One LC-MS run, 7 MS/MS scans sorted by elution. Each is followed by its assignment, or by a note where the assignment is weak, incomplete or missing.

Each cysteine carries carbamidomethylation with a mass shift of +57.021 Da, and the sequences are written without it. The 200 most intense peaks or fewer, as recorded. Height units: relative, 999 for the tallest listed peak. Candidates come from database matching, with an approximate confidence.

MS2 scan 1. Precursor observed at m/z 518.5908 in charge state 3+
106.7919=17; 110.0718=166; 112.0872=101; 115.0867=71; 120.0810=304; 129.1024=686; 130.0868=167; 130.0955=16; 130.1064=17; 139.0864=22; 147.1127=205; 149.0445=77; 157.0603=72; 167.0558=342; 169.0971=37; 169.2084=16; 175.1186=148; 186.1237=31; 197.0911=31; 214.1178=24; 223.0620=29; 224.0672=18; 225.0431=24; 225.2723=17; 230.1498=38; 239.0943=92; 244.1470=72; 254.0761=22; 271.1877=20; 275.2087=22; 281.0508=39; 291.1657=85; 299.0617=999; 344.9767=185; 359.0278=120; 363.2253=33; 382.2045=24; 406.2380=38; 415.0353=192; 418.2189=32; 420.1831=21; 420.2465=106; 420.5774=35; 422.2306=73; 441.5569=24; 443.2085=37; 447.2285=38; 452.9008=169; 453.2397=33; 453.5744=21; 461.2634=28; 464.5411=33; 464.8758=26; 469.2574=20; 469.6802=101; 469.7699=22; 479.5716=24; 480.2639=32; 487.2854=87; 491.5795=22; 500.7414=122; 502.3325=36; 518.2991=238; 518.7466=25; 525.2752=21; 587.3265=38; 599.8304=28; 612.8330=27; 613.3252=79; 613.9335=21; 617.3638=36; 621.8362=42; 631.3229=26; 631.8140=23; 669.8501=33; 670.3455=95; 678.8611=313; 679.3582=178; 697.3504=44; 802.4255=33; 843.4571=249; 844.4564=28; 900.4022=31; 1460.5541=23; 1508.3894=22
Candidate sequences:
1. VNS(+79.97)TTKPEDGGLKK (prob. 0.90)
Peak annotations:
147.1127,y1 +K
275.2087,y2 +K
502.3325,y5 +GGL
617.3638,y6 +D
843.4571,y8 +PE
422.2306,y8²⁺
587.3265,y11²⁺ +TTK
214.1178,b2 +VN
129.1024,y1-H2O
130.0868,y1-NH3
621.8362,y12-H3PO4²⁺
678.8611,y13-H3PO4²⁺
197.0911,b2-NH3
613.3252,b6-H3PO4
186.1237,a2
130.1064,y1-H2O iso1
679.3582,y13-H3PO4²⁺ iso1
844.4564,y8 iso1

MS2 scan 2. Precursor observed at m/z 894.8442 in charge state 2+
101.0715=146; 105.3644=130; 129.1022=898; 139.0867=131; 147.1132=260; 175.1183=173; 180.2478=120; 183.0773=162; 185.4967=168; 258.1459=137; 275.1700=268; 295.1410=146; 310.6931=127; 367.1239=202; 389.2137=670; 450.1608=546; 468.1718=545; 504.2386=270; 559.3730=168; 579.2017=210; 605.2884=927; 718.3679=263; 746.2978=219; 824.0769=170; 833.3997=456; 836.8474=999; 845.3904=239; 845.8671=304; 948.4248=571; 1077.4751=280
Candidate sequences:
1. QASDT(+79.97)EEDDITDNQK (prob. 0.50)
2. QAS(+79.97)DTEEDDITDNQK (prob. 0.45)
Too few site-determining ions to place the modification firmly.
Peak annotations for the leading candidate:
147.1132,y1 +K
275.1700,y2 +Q
389.2137,y3 +N
504.2386,y4 +D
605.2884,y5 +T
718.3679,y6 +I
833.3997,y7 +D
948.4248,y8 +D
1077.4751,y9 +E
129.1022,y1-H2O
258.1459,y2-NH3
746.2978,y13-H3PO4²⁺
183.0773,b2-NH3
101.0715,a1
845.8671,p-H3PO4²⁺

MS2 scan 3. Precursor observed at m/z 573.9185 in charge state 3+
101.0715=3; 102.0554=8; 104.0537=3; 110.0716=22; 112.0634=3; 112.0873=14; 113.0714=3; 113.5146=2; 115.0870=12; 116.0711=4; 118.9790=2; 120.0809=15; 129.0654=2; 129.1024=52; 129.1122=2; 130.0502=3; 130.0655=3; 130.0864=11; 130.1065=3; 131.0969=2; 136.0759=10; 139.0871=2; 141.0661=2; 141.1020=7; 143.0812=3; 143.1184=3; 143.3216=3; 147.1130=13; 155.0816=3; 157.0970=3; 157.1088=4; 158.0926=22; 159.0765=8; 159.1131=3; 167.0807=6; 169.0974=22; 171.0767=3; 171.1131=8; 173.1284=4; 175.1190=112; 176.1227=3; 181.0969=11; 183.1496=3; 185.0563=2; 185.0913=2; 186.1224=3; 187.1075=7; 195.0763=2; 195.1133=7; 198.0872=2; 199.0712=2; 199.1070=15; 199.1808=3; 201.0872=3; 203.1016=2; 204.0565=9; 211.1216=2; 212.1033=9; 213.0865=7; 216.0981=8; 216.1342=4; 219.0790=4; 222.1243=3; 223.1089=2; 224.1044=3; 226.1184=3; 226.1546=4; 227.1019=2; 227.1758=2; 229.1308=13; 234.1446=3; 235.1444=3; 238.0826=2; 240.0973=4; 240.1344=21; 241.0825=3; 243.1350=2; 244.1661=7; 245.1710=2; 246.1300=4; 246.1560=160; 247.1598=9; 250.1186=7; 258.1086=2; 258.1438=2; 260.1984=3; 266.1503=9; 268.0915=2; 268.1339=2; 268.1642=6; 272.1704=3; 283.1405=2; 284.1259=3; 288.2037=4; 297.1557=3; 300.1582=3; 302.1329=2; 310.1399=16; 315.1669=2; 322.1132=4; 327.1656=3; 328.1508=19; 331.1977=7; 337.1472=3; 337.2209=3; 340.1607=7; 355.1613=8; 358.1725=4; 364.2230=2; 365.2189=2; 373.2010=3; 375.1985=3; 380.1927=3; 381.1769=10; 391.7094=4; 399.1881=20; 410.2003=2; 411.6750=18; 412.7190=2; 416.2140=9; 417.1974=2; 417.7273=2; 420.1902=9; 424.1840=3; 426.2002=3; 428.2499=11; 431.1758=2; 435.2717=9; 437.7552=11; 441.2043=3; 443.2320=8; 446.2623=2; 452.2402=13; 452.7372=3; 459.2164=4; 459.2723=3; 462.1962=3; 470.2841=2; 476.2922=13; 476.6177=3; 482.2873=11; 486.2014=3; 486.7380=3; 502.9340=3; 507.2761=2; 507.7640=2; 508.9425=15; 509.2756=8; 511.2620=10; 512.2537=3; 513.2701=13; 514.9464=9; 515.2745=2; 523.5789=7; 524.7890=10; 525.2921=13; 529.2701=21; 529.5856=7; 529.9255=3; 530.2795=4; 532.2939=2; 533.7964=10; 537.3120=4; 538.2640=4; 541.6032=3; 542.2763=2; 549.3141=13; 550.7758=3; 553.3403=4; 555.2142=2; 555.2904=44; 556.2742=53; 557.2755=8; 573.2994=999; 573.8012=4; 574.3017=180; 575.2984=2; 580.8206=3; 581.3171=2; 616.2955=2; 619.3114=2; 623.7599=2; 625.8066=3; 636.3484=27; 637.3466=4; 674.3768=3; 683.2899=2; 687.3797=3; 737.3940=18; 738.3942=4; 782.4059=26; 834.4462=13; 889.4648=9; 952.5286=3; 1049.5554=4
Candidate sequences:
1. EKDMSQS(+79.97)PTSNFIR (prob. 0.95)
Peak annotations:
175.1190,y1 +R
288.2037,y2 +I
435.2717,y3 +F
549.3141,y4 +N
636.3484,y5 +S
737.3940,y6 +T
834.4462,y7 +P
417.7273,y7²⁺
258.1438,b2 +EK
157.1088,y1-H2O
158.0926,y1-NH3
452.2402,y8-H3PO4²⁺
240.1344,b2-H2O
355.1613,b3-H2O
486.2014,b4-H2O
102.0554,a1
101.0715,imm Q
104.0537,imm M
112.0873,imm R-NH3
120.0809,imm F
129.1122,imm R
176.1227,y1 iso1
637.3466,y5 iso1
738.3942,y6 iso1

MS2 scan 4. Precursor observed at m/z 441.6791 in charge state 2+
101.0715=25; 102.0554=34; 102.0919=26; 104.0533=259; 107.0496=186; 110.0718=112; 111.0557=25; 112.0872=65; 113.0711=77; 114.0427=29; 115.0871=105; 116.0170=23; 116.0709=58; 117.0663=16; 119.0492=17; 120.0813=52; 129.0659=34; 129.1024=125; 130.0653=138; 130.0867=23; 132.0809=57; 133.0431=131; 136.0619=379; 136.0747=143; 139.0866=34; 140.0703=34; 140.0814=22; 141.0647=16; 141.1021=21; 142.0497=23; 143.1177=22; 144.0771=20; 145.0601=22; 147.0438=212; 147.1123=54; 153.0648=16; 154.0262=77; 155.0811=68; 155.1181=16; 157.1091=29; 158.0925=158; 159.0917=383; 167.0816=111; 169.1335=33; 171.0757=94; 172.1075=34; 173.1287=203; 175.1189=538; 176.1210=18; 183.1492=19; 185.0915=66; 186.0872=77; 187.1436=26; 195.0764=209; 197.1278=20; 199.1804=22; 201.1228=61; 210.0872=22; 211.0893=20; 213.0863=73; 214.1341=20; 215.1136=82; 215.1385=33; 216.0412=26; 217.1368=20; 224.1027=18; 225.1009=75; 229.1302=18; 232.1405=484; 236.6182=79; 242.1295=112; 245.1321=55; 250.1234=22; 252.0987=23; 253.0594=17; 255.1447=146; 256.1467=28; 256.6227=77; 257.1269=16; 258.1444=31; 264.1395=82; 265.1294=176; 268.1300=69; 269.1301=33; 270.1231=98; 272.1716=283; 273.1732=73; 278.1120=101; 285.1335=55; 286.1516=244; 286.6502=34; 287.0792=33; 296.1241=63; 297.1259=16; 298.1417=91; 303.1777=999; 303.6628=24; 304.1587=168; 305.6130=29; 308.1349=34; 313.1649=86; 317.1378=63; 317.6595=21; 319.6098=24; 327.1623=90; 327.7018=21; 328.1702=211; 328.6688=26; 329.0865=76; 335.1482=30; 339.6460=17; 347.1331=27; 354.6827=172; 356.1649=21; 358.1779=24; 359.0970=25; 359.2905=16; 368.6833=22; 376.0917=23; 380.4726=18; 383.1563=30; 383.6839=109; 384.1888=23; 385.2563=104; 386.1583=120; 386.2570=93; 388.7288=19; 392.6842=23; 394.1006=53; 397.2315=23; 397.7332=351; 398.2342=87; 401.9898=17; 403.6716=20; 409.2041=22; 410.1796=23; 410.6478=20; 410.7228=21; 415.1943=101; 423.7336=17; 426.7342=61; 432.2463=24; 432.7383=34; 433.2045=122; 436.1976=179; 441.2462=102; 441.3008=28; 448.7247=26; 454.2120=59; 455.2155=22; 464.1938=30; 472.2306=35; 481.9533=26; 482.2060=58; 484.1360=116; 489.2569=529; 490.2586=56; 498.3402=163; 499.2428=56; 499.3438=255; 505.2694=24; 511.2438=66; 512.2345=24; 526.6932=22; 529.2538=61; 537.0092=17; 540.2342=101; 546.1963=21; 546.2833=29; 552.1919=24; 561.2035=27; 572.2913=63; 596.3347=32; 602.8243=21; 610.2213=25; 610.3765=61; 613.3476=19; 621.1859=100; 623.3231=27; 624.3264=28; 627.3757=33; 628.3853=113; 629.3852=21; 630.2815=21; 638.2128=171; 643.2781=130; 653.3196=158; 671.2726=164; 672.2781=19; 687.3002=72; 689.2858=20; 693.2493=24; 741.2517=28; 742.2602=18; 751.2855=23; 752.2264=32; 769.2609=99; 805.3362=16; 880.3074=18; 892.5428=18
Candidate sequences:
1. (-17.03)-QTT(+79.97)WAGR (prob. 0.65)
2. (-17.03)-QT(+79.97)TWAGR (prob. 0.35)
Too few site-determining ions to place the modification firmly.
Peak annotations for the leading candidate:
175.1189,y1 +R
232.1405,y2 +G
303.1777,y3 +A
489.2569,y4 +W
245.1321,y4²⁺
213.0863,b2 +(-17.03)-QT
394.1006,b3 +T(+79.97)
157.1091,y1-H2O
158.0925,y1-NH3
215.1136,y2-NH3
286.1516,y3-NH3
472.2306,y4-NH3
236.6182,y4-NH3²⁺
572.2913,y5-H3PO4
195.0764,b2-H2O
296.1241,b3-H3PO4
376.0917,b3-H2O
482.2060,b4-H3PO4
185.0915,a2
101.0715,imm Q
112.0872,imm R-NH3
159.0917,imm W
176.1210,y1 iso1
297.1259,b3-H3PO4 iso1
490.2586,y4 iso1

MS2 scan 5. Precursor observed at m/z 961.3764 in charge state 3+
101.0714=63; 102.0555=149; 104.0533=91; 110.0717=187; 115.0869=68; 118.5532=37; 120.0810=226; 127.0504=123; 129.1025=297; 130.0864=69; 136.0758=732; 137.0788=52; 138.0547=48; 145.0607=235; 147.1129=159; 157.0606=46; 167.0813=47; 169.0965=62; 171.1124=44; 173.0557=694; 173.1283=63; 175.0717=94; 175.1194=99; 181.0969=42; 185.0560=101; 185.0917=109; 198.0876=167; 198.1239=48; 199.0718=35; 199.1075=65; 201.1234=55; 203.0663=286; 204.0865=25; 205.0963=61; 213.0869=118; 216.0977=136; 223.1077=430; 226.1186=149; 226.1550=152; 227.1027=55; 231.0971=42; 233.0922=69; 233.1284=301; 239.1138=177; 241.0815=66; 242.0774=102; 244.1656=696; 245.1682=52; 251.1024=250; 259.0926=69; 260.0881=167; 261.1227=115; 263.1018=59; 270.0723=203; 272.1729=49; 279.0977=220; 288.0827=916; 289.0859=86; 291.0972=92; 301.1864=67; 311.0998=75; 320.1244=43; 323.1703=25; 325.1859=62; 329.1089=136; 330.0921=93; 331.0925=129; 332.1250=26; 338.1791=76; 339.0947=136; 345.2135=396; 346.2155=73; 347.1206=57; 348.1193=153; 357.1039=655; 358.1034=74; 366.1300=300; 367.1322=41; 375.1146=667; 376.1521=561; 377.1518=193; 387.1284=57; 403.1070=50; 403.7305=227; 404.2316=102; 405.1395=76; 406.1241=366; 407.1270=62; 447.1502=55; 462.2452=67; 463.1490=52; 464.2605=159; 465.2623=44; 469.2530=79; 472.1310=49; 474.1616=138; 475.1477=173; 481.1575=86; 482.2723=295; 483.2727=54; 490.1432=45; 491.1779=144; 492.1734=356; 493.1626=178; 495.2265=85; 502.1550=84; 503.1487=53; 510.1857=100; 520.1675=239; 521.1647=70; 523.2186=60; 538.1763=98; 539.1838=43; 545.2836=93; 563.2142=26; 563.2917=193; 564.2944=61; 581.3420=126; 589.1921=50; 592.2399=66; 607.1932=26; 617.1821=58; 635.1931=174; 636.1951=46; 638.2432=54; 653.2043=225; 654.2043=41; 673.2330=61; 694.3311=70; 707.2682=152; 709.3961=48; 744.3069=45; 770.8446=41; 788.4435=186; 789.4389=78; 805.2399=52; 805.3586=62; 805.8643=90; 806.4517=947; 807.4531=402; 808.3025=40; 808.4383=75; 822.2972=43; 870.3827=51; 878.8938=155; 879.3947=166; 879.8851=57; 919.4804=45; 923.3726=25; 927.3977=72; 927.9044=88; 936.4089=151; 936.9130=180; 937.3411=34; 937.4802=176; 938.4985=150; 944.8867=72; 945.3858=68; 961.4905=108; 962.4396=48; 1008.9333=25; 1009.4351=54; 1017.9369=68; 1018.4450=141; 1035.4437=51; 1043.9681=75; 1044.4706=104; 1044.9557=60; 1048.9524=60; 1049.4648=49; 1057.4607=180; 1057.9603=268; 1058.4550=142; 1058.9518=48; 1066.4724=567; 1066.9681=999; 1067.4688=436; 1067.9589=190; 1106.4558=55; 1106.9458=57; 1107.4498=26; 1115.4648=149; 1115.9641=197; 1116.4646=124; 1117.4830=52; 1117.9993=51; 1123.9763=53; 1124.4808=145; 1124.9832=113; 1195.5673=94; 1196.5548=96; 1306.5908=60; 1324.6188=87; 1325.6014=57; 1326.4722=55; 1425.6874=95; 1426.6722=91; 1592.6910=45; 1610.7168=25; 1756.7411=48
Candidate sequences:
1. DGDSYDPYDFS(+79.97)DTEEEMPQVHTPK (prob. 0.85)
2. DGDSYDPYDFSDT(+79.97)EEEMPQVHTPK (prob. 0.15)
Too few site-determining ions to place the modification firmly.
Peak annotations for the leading candidate:
147.1129,y1 +K
244.1656,y2 +P
345.2135,y3 +T
482.2723,y4 +H
581.3420,y5 +V
709.3961,y6 +Q
806.4517,y7 +P
403.7305,y7²⁺
469.2530,y8²⁺ +M
1195.5673,y10 +EE
1324.6188,y11 +E
770.8446,y13²⁺ +DT
1115.4648,y18²⁺
173.0557,b2 +DG
288.0827,b3 +D
375.1146,b4 +S
538.1763,b5 +Y
653.2043,b6 +D
129.1025,y1-H2O
130.0864,y1-NH3
226.1550,y2-H2O
464.2605,y4-H2O
233.1284,y4-NH3²⁺
788.4435,y7-H2O
919.4804,y8-H2O
805.3586,y14-H3PO4²⁺
878.8938,y15-H3PO4²⁺
936.4089,y16-H3PO4²⁺
1017.9369,y17-H3PO4²⁺
1066.4724,y18-H3PO4²⁺
1106.4558,y18-H2O²⁺
1123.9763,y19-H3PO4²⁺
270.0723,b3-H2O
357.1039,b4-H2O
520.1675,b5-H2O
635.1931,b6-H2O
145.0607,a2
260.0881,a3
347.1206,a4
510.1857,a5
171.1124,int. TP-CO
175.0717,int. DS-CO
181.0969,int. TP-H2O
185.0560,int. DS-H2O
185.0917,int. DP-CO
198.1239,int. PQ-CO
199.1075,int. TP
203.0663,int. DS
213.0869,int. DP
223.1077,int. SY-CO
226.1186,int. PQ
231.0971,int. TE
233.0922,int. SY-H2O
239.1138,int. HT
241.0815,int. EE-H2O
251.1024,int. SY
259.0926,int. EE
261.1227,int. PY
263.1018,int. DF
279.0977,int. YD
325.1859,int. PQV
348.1193,int. DSY-H2O
366.1300,int. DSY
376.1521,int. YDP
462.2452,int. PQVH
481.1575,int. DSYD
491.1779,int. DPYD
523.2186,int. PYDF
563.2917,int. PQVHT
805.2399,int. PYDFS(+79.97)D
101.0714,imm Q
102.0555,imm E
104.0533,imm M
110.0717,imm H
120.0810,imm F
136.0758,imm Y
137.0788,imm Y iso1
245.1682,y2 iso1
289.0859,b3 iso1
346.2155,y3 iso1
367.1322,int. DSY iso1
377.1518,int. YDP iso1
404.2316,y7²⁺ iso1
465.2623,y4-H2O iso1
483.2727,y4 iso1
539.1838,b5 iso1
564.2944,int. PQVHT iso1
636.1951,b6-H2O iso1
654.2043,b6 iso1
805.8643,y14-H3PO4²⁺ iso1
807.4531,y7 iso1
879.3947,y15-H3PO4²⁺ iso1
936.9130,y16-H3PO4²⁺ iso1
1018.4450,y17-H3PO4²⁺ iso1
1066.9681,y18-H3PO4²⁺ iso1
1067.4688,y18-H3PO4²⁺ iso2
1115.9641,y18²⁺ iso1
1116.4646,y18²⁺ iso2

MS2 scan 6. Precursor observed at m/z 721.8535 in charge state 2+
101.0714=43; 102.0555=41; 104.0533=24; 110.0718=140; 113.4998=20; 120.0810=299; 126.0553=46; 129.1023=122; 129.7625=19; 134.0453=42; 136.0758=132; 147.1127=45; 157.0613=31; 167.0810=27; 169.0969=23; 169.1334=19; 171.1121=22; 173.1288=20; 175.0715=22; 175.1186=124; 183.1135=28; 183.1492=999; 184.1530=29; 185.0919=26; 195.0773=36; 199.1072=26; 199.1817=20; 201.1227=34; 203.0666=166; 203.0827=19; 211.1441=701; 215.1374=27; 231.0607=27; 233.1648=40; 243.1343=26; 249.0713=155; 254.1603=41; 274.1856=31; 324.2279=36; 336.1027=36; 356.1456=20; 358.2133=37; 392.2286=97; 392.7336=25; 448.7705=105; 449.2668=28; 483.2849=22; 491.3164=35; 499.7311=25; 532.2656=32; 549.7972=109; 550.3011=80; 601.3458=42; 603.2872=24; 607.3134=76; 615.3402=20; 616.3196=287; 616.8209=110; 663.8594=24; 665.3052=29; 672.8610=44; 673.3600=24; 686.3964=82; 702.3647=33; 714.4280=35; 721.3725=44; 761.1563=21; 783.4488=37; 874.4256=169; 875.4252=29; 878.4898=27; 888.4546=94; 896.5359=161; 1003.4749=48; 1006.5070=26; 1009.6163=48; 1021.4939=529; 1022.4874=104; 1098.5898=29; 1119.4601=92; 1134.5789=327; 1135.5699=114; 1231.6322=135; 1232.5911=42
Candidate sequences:
1. LPIFSRLS(+79.97)ISDD (prob. 0.98)
Peak annotations:
134.0453,y1 +D
249.0713,y2 +D
336.1027,y3 +S
1119.4601,y9
665.3052,y11²⁺ +PI
211.1441,b2 +LP
324.2279,b3 +I
714.4280,b6 +FSR
231.0607,y2-H2O
874.4256,y8-H3PO4
1021.4939,y9-H3PO4
1134.5789,y10-H3PO4
1231.6322,y11-H3PO4
616.3196,y11-H3PO4²⁺
896.5359,b8-H3PO4
448.7705,b8-H3PO4²⁺
1009.6163,b9-H3PO4
183.1492,a2
672.8610,p-H3PO4²⁺
173.1288,int. IS-CO
175.0715,int. SD-CO
183.1135,int. IS-H2O
201.1227,int. IS
203.0666,int. SD
358.2133,int. PIF
601.3458,int. PIFSR
120.0810,imm F
184.1530,a2 iso1
616.8209,y11-H3PO4²⁺ iso1
673.3600,p-H3PO4²⁺ iso1
875.4252,y8-H3PO4 iso1

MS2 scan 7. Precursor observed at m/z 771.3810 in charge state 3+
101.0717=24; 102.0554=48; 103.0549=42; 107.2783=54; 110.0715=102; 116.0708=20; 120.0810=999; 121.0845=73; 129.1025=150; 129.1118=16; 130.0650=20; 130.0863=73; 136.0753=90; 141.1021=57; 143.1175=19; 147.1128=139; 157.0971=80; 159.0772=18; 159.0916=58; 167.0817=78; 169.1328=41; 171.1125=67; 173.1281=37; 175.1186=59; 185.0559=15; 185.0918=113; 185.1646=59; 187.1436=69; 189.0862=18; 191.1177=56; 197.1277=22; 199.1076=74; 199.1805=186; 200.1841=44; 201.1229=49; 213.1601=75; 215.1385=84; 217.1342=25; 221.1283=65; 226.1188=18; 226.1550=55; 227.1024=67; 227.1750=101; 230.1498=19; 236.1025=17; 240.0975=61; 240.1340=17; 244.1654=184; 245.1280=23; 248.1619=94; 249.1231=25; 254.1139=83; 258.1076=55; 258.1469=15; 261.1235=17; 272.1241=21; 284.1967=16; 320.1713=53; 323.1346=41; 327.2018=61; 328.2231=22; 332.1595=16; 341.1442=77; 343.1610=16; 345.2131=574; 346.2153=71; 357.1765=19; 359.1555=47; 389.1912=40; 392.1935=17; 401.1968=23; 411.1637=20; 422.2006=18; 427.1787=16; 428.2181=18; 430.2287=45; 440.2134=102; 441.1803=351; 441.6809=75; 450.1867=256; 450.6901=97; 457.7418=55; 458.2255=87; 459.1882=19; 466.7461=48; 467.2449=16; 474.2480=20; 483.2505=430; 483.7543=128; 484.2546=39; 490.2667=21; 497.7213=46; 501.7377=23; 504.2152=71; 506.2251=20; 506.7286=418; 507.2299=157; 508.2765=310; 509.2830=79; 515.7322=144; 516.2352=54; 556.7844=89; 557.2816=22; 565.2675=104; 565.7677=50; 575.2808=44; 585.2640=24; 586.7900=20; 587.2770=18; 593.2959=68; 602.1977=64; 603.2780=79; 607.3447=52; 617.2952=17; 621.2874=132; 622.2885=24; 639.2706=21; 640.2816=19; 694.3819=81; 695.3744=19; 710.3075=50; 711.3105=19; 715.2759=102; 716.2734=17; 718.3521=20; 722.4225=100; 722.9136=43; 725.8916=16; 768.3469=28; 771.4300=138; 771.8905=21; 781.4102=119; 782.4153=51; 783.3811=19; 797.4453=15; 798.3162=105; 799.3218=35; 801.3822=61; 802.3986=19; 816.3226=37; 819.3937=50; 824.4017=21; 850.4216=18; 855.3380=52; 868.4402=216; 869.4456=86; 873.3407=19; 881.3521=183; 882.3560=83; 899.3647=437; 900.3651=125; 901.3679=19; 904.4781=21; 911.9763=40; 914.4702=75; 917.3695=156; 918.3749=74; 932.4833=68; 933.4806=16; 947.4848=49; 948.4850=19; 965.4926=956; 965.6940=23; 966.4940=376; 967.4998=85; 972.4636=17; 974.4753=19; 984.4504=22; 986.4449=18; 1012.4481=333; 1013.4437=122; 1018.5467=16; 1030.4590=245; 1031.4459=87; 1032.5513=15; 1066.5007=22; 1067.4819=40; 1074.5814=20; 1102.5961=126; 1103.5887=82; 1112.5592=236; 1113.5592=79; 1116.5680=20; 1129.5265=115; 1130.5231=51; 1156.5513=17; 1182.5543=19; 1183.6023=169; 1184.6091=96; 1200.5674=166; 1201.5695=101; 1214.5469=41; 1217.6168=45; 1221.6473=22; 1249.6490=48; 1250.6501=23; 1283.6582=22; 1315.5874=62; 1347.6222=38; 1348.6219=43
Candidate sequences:
1. RYS(+79.97)DLTTLVAFPSSSVYPTK (prob. 0.99)
Peak annotations:
147.1128,y1 +K
248.1619,y2 +T
345.2131,y3 +P
508.2765,y4 +Y
607.3447,y5 +V
694.3819,y6 +S
781.4102,y7 +S
868.4402,y8 +S
965.4926,y9 +P
483.2505,y9²⁺
1112.5592,y10 +F
556.7844,y10²⁺
1183.6023,y11 +A
320.1713,b2 +RY
602.1977,b4 +S(+79.97)D
715.2759,b5 +L
816.3226,b6 +T
917.3695,b7 +T
459.1882,b7²⁺
1030.4590,b8 +L
515.7322,b8²⁺
1129.5265,b9 +V
565.2675,b9²⁺
1200.5674,b10 +A
1347.6222,b11 +F
984.4504,b17²⁺
129.1025,y1-H2O
130.0863,y1-NH3
230.1498,y2-H2O
116.0708,y2-NH3²⁺
327.2018,y3-H2O
490.2667,y4-H2O
850.4216,y8-H2O
947.4848,y9-H2O
474.2480,y9-H2O²⁺
904.4781,y17-H2O²⁺
389.1912,b3-H3PO4
504.2152,b4-H3PO4
718.3521,b6-H3PO4
798.3162,b6-H2O
819.3937,b7-H3PO4
899.3647,b7-H2O
450.1867,b7-H2O²⁺
932.4833,b8-H3PO4
1012.4481,b8-H2O
466.7461,b8-H3PO4²⁺
506.7286,b8-H2O²⁺
1102.5961,b10-H3PO4
1182.5543,b10-H2O
1249.6490,b11-H3PO4
129.1118,a1
143.1175,int. VA-CO
157.0971,int. PS-CO
167.0817,int. PS-H2O
171.1125,int. VA
185.0918,int. PS
185.1646,int. LV-CO
187.1436,int. LT-CO
197.1277,int. LT-H2O
199.1076,int. PT
213.1601,int. LV
215.1385,int. LT
217.1342,int. FP-CO
245.1280,int. FP
254.1139,int. PSS-H2O
261.1235,int. YP
272.1241,int. PSS
284.1967,int. LVA
332.1595,int. FPS
359.1555,int. PSSS
458.2255,int. PSSSV
621.2874,int. PSSSVY
120.0810,imm F
136.0753,imm Y
121.0845,imm F iso1
346.2153,y3 iso1
450.6901,b7-H2O²⁺ iso1
467.2449,b8-H3PO4²⁺ iso1
483.7543,y9²⁺ iso1
484.2546,y9²⁺ iso2
507.2299,b8-H2O²⁺ iso1
509.2830,y4 iso1
516.2352,b8²⁺ iso1
557.2816,y10²⁺ iso1
565.7677,b9²⁺ iso1
622.2885,int. PSSSVY iso1
716.2734,b5 iso1
782.4153,y7 iso1
799.3218,b6-H2O iso1
869.4456,y8 iso1
900.3651,b7-H2O iso1
901.3679,b7-H2O iso2
918.3749,b7 iso1
933.4806,b8-H3PO4 iso1
948.4850,y9-H2O iso1
966.4940,y9 iso1
967.4998,y9 iso2
1013.4437,b8-H2O iso1
1113.5592,y10 iso1
1130.5231,b9 iso1
1184.6091,y11 iso1
1201.5695,b10 iso1
1250.6501,b11-H3PO4 iso1
1348.6219,b11 iso1

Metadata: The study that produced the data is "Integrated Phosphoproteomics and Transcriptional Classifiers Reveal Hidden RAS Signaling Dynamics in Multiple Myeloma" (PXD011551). Organism(s): Homo sapiens. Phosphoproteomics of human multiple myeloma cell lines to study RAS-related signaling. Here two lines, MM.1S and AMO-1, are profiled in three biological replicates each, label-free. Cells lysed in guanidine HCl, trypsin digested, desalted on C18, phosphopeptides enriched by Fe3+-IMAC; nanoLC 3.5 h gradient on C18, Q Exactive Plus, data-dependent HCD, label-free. Experimental condition: health: multiple myeloma; strain: MM.1S; extract: phosphopeptide enrichment (Fe3+-IMAC). The digest was prepared with trypsin. Instrument used: Q Exactive Plus. Fragmentation used: HCD.